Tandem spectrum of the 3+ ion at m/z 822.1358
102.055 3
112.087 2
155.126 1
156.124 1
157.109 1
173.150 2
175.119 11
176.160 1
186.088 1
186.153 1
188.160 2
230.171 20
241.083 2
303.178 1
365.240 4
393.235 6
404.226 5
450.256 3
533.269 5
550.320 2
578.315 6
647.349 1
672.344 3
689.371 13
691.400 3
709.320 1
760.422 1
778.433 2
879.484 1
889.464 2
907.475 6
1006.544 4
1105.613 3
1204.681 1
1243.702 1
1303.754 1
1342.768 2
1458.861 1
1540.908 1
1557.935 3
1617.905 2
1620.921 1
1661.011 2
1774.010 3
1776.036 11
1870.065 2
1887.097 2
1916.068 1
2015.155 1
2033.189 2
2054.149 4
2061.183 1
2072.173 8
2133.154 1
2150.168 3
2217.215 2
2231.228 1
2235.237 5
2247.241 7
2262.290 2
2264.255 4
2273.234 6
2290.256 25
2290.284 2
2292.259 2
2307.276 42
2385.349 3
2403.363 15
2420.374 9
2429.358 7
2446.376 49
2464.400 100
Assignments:
102.055,imm(E)
112.087,imm(R-NH3)
157.109,y1-H2O
175.119,y1
230.171,whole tag
303.178,y2
365.240,a1
393.235,b1
404.226,y3
450.256,b2
533.269,y4
550.320,a3
578.315,b3
672.344,y5-NH3
689.371,y5
691.400,b4
760.422,b5-H2O
778.433,b5
879.484,a6
889.464,b6-H2O
907.475,b6
1006.544,b7
1105.613,b8
1204.681,b9
1243.702,y8-NH3
1303.754,b10
1342.768,y9-NH3
1458.861,y10
1540.908,y11-NH3
1557.935,y11
1661.011,b11
1774.010,y13
1776.036,b12
1870.065,y14-NH3
1887.097,y14
2015.155,y15
2033.189,a14
2054.149,y16-H2O
2061.183,b14
2072.173,y16
2262.290,a16
2290.284,b16
2464.400,prec
Rank 1: (tmt)-YGQISEVVVVK(tmt)DRETQR, almost certain, 99%
Molecular formula: C102[13C]8H184N28[15N]2O33 | Intensity explained: 56% | Species: Homo sapiens | Neutral mass: 2463.386 Da

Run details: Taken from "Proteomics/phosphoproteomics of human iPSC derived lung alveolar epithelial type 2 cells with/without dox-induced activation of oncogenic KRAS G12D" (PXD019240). Source species: Homo sapiens. Sample details: strain: iPSC line with NKX2-1 GFP and SFTPC tdTomato reporters; material: iPSC-derived alveolar epithelial type 2 cells; genotype: doxycycline-inducible KRAS G12D in AAVS1; extract: whole proteome; tmt mix: doxycycline vs vehicle. Proteins were proteolysed with trypsin. The mass spectrometer used for acquisition was Q Exactive HF-X. Multiply charged fragments may be listed at their singly charged m/z, since the data were charge-deconvoluted.